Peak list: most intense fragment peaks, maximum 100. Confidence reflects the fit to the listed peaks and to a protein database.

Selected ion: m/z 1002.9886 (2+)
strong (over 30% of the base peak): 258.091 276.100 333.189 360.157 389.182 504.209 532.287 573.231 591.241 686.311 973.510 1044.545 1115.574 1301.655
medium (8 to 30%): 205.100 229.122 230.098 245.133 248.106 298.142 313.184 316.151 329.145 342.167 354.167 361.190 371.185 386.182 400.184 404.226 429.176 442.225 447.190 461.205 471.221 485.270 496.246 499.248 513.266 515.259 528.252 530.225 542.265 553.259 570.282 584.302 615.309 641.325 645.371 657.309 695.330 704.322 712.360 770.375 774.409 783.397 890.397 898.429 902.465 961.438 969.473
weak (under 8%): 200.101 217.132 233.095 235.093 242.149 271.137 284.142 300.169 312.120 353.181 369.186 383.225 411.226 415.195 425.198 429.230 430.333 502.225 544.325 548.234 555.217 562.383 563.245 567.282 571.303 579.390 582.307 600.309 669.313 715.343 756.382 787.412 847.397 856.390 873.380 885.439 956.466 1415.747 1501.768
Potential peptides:
1. [Carbamyl]-TMLDSLWAAAQELQAWK, 90%
Elemental formula: C90H137N23O27S; From protein: Triokinase/FMN cyclase (Tkfc, Q4KLZ6); Species: Rattus norvegicus; Observed mass: 2003.963 Da
Assigned peaks:
200.10,int. AQ
242.15,int. LQ
248.11,a2
258.09,b2-18
271.14,int. AAQ
276.10,b2
300.17,int. LW
313.18,int. LQA
329.15,int. AQE
333.19,y2
360.16,int. MLD
361.19,a3
386.18,int. QAW
389.18,b3
404.23,y3
429.23,int. LDSL
442.23,int. AQEL
447.19,int. MLDS
499.25,int. QELQ
502.23,int. DSLW
504.21,b4
515.26,y4-17
532.29,y4
563.25,a5
573.23,b5-18
591.24,b5
645.37,y5
686.31,b6-18
704.32,b6
774.41,y6
885.44,y7-17
890.40,b7
902.47,y7
956.47,y8-17
961.44,b8
973.51,y8
1044.55,y9
1115.57,y10
1301.66,y11
1501.77,y13

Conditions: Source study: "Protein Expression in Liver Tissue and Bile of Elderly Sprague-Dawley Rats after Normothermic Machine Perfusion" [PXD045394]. This one is from Rattus norvegicus. Enzyme: trypsin. Instrument for these spectra: impact II.